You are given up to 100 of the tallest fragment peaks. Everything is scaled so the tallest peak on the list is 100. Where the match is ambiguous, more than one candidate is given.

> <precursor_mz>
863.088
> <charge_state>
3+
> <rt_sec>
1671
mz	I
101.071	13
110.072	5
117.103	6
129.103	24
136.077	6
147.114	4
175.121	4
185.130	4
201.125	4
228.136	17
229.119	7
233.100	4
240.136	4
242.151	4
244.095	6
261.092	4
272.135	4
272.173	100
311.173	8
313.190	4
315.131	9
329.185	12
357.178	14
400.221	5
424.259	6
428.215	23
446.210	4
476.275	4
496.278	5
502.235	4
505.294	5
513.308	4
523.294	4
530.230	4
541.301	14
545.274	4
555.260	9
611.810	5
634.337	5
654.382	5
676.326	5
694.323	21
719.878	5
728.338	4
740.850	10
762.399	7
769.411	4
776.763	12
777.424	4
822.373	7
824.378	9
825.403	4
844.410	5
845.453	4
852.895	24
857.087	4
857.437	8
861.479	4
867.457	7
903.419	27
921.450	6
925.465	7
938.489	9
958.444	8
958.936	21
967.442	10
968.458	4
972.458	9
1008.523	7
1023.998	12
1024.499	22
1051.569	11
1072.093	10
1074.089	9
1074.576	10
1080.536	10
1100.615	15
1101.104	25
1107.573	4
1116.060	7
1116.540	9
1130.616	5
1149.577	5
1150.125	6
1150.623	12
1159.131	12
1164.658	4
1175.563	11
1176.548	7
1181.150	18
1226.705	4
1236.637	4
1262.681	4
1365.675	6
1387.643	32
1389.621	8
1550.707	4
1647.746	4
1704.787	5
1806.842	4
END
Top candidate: LDQALLQTGPYPDSYYQEMRAK (99%)
Chemical formula: C115H175N29O37S
Theoretical neutral mass: 2586.2424 Da
Share of listed intensity explained: 45%
Cleavages seen: 17 of 21
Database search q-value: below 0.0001
Ions assigned:
y11	1387.64
y15++	903.42
y1-H2O	129.10
y14++	852.90
b4	428.22
y17++ isotope	1024.50
y11++	694.32
y16-NH3++	958.94
b3	357.18
b5	541.30
Imm-Q	101.07
a3	329.19
y17++	1024.00
y9	1175.56
y18++	1080.54
y16++	967.44
int. DQA	315.13
y13++	824.38
y16-H2O++	958.44
b20-H2O++	1176.55
y19++	1116.06
y6	762.40
b2	229.12
y7	925.47
Imm-Y	136.08
y4	505.29
y5	634.34
b6	654.38
a4	400.22
y14	1704.79
p-H2O+++	857.09
a5	513.31
y1	147.11
a2	201.13
y12	1550.71
int. QAL	313.19
y13	1647.75
b5-H2O	523.29
y21+++	825.40
Apparently also in the isolation window: RAGEMEAVQHLEEVYENKGEIR, 3+, precursor 863.10. Ions: y1 175.12, b8 844.41, y7 845.45, b9 972.46, y8 1008.52, y10 1236.64, y11 1365.68

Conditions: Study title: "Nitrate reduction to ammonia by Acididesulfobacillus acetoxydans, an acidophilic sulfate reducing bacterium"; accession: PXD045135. This one is from Acididesulfobacillus acetoxydans. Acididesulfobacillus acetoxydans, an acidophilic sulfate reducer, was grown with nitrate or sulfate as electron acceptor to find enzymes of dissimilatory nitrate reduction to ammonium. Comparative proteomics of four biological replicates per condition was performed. The sample: strain: DSM 29876; material: cells; medium: anoxic basal medium with glycerol and yeast extract; time: mid-exponential phase; treatment: nitrate as electron acceptor (20 mM nitrate). Cleaved with trypsin. Instrument = Orbitrap Exploris 480; fragmentation = HCD.